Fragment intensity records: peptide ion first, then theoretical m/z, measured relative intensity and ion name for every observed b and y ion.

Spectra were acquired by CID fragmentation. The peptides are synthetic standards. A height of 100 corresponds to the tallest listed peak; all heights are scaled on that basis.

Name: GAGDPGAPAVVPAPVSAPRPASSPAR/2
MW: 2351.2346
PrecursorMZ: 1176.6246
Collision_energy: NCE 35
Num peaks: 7
685.363 2 y7
730.902 3 y15^2+
914.015 2 y19^2+
949.534 2 y20^2+
1026.571 100 y22^2+
1112.595 1 y24^2+
1460.797 3 y15

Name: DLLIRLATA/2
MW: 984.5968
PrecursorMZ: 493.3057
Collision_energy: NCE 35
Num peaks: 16
191.103 37 y2
229.118 27 b2
262.140 3 y3
342.202 31 b3
375.224 5 y4
379.250 20 y7^2+
398.258 7 b7^2+
448.782 95 b8^2+
455.286 25 b4
531.325 37 y5
611.388 12 b5
644.409 56 y6
724.472 8 b6
757.493 46 y7
795.509 100 b7
896.556 4 b8

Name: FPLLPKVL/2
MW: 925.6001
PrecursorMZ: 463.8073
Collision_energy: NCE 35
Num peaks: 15
231.170 10 y2
245.128 23 b2
341.747 2 y6^2+
358.213 15 b3
359.265 4 y3
390.273 100 y7^2+
398.260 25 b7^2+
456.318 59 y4
471.297 10 b4
568.349 4 b5
569.402 25 y5
682.486 46 y6
696.444 15 b6
779.539 6 y7
795.513 7 b7

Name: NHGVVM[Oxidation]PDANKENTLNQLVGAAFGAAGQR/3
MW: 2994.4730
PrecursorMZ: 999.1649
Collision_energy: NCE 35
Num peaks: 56
309.131 3 b3
360.199 3 y3
408.199 8 b4
431.236 7 y4
502.273 5 y5
507.267 11 b5
526.235 1 b10^2+
559.295 16 y6
590.282 4 b11^2+
623.339 3 y13^2+
654.303 20 b6
680.360 3 y14^2+
706.363 27 y7
711.825 3 b13^2+
751.356 1 b7
777.400 26 y8
787.426 3 y16^2+
818.891 8 b15^2+
844.447 7 y17^2+
848.437 18 y9
866.383 9 b8
875.912 7 b16^2+
905.459 100 y10
908.969 7 y18^2+
937.420 7 b9
939.942 9 b17^2+
973.016 5 y19^2+
1004.527 20 y11
1030.038 7 y20^2+
1046.018 47 b19^2+
1051.463 7 b10
1065.556 24 y21^2+
1074.529 12 b20^2+
1110.047 24 b21^2+
1117.611 18 y12
1123.070 4 y22^2+
1145.566 24 b22^2+
1171.596 73 y23^2+
1179.557 4 b11
1219.100 14 b23^2+
1245.670 35 y13
1247.611 5 b24^2+
1283.129 7 b25^2+
1294.648 34 y25^2+
1308.600 3 b12
1318.648 9 b26^2+
1344.182 8 y26^2+
1347.159 4 b27^2+
1359.713 19 y14
1372.693 64 y27^2+
1411.188 7 b28^2+
1422.643 3 b13
1441.222 1 y28^2+
1472.797 4 y15
1636.775 3 b15
1687.887 1 y17

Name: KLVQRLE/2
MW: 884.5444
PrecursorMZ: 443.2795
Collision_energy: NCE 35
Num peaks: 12
242.186 8 b2
261.145 3 y2
313.211 3 b5^2+
341.255 7 b3
369.753 14 b6^2+
379.232 10 y6^2+
417.246 10 y3
545.304 31 y4
625.414 2 b5
644.373 100 y5
738.498 2 b6
757.457 83 y6

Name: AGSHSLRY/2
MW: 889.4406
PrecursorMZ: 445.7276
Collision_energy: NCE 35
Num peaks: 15
182.081 5 y1
216.098 2 b3
338.182 100 y2
353.157 16 b4
355.191 48 b7^2+
381.698 51 y6^2+
410.209 41 y7^2+
440.189 7 b5
451.266 11 y3
538.298 71 y4
553.273 4 b6
675.357 13 y5
709.374 5 b7
762.389 4 y6
819.411 2 y7

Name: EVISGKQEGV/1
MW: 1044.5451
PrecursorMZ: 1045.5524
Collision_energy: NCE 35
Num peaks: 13
342.202 2 b3
429.234 3 b4
432.209 4 y4
486.256 7 b5
560.304 17 y5
614.351 18 b6
617.325 28 y6
704.357 76 y7
742.409 48 b7
817.441 45 y8
871.452 100 b8
916.510 11 y9
928.473 28 b9